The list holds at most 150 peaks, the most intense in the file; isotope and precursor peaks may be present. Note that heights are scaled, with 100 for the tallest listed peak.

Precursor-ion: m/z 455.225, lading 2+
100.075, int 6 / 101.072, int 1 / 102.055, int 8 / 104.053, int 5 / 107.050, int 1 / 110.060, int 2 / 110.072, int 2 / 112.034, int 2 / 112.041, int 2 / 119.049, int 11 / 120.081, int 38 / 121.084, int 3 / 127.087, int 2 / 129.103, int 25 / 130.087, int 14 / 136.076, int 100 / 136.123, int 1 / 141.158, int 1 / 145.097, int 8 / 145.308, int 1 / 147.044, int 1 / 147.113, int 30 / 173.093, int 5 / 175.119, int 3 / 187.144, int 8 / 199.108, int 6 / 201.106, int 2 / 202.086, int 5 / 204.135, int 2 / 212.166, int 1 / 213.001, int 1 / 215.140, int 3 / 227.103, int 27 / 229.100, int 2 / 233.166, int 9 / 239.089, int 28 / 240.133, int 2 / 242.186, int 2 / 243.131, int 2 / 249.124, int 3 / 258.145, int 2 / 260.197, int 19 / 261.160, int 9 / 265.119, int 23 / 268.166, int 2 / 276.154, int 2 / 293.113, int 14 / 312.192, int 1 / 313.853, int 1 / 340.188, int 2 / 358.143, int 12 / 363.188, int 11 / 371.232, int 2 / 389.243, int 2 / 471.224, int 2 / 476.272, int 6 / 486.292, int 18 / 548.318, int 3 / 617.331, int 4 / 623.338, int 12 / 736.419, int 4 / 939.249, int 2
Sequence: YEMPEIK
ID confidence: near certain, 99%
Other candidates: none in contention
Modifications: none | Formula: C41H64N8O13S | Monoisotopic mass: 908.4314 Da | Intensity explained: 60% | Cleavages seen: 5 of 6
Peaks accounted for: 147.113 -> y1, 260.197 -> y2, 389.243 -> y3, 486.292 -> y4, 617.331 -> y5, 293.113 -> b2, 129.103 -> y1-H2O, 130.087 -> y1-NH3, 242.186 -> y2-H2O, 371.232 -> y3-H2O, 265.119 -> a2, 199.108 -> PE-CO internal, 201.106 -> MP-CO internal, 227.103 -> PE internal, 229.100 -> MP internal, 340.188 -> PEI internal, 358.143 -> EMP internal, 471.224 -> MPEI internal, 102.055 -> E immonium, 104.053 -> M immonium, 136.076 -> Y immonium
Probably mixed in: ATLFISEK/2 at m/z 454.76, with 173.093 -> b2, 276.154 -> y2, 363.188 -> y3, 476.272 -> y4, 623.338 -> y5, 736.419 -> y6

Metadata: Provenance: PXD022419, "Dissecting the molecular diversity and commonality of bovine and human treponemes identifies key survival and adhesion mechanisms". Experimental condition: organism: Treponema pedis; material: cell pellet. Protease for the digest: trypsin. The peptides were measured on Q Exactive.